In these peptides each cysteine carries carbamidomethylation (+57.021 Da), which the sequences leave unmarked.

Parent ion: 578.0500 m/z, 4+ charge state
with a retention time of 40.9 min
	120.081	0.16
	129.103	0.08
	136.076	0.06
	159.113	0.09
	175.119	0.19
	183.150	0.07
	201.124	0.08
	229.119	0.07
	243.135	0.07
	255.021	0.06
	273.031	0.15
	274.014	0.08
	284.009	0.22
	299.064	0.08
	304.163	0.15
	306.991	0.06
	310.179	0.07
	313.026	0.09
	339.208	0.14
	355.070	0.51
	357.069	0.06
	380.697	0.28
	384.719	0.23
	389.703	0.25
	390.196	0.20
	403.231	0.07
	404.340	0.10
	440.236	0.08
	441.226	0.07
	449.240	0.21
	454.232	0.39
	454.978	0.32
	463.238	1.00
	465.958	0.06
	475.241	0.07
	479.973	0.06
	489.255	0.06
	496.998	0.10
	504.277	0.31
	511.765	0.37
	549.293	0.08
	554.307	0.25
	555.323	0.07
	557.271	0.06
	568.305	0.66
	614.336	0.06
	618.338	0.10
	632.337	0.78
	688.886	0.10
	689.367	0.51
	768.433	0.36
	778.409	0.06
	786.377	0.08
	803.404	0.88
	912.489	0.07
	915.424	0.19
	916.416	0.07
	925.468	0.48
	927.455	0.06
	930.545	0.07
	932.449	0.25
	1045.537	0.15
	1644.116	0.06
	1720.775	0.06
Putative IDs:
  RPASHQTFPLQLENGQTVER at M+1 0.80
  RPASHQTFPLQ(deam)LENGQTVER 0.05
Either deamidation, or the instrument picked a heavier isotope.
Protein match: Protein argonaute-3 (AGO3, Q9H9G7)
Residues: 288-307
Identified fragments for the first candidate:
463.238: b8(2+)
803.404: y7
632.337: y5
568.305: b10(2+)
689.367: y6
925.468: b8
454.232: b8-H2O(2+)
511.765: b9(2+)
504.277: y4
380.697: b7-H2O(2+)
932.449: y8
389.703: b7(2+)
915.424: y8-NH3
175.119: y1
120.081: immonium F
304.163: y2
1045.537: y9
688.886: b12(2+)
549.293: b5
201.124: int(TV)
786.377: y7-NH3
403.231: y3
229.119: int(VE)
243.135: int(LE)
614.336: y5-H2O
778.409: b7

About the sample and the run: Sample source (organism): Homo sapiens. Proteolysis: trypsin. Method used for fragmentation: HCD.